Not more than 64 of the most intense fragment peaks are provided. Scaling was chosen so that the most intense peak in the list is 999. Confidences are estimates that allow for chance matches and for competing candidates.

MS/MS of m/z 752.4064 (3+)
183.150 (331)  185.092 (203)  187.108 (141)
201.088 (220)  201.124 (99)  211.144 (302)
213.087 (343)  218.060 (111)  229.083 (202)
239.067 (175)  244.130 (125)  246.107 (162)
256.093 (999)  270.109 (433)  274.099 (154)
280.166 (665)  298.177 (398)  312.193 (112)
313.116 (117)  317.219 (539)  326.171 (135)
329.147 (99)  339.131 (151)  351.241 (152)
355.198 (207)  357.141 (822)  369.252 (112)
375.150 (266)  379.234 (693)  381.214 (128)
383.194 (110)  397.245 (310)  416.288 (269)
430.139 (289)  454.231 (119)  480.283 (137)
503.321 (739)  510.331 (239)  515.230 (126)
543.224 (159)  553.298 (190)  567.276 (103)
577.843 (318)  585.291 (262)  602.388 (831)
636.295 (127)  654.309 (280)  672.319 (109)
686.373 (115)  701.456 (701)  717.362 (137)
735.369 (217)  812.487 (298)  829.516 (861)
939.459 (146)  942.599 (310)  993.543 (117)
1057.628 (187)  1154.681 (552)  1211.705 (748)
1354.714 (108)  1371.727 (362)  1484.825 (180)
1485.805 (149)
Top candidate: (+57.02)-DTTPLSVLC(+57.02)GPDIQVVSVGIK 65% or anything else 35%
Observed mass: 2254.197 Da
Peaks accounted for: 317.219 = y3; 416.288 = y4; 503.321 = y5; 602.388 = y6; 701.456 = y7; 829.516 = y8; 942.599 = y9; 1057.628 = y10; 1154.681 = y11; 577.843 = y11++; 1211.705 = y12; 1371.727 = y13; 686.373 = y13++; 1484.825 = y14; 375.150 = b3; 585.291 = b5; 672.319 = b6; 812.487 = y8-NH3; 1354.714 = y13-NH3; 256.093 = b2-H2O; 357.141 = b3-H2O; 567.276 = b5-H2O; 654.309 = b6-H2O; 246.107 = a2; 183.150 = int. PL-CO; 185.092 = int. PD-CO; 187.108 = int. SV; 201.124 = int. LS; 211.144 = int. PL; 213.087 = int. PD; 218.060 = int. C(+57.02)G; 244.130 = int. SVG; 270.109 = int. GPD; 280.166 = int. PLS-H2O; 298.177 = int. PLS; 312.193 = int. TPL; 326.171 = int. PDI; 383.194 = int. GPDI; 397.245 = int. PLSV; 430.139 = int. C(+57.02)GPD; 454.231 = int. PDIQ; 510.331 = int. PLSVL; 553.298 = int. PDIQV

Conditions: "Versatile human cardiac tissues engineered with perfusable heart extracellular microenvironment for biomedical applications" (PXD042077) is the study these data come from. Organism of origin: Sus scrofa domesticus. Conditions of this sample: material: decellularized heart extracellular matrix hydrogel. The proteins were cleaved with trypsin. The measurements used Q Exactive HF as the mass spectrometer and HCD for fragmentation.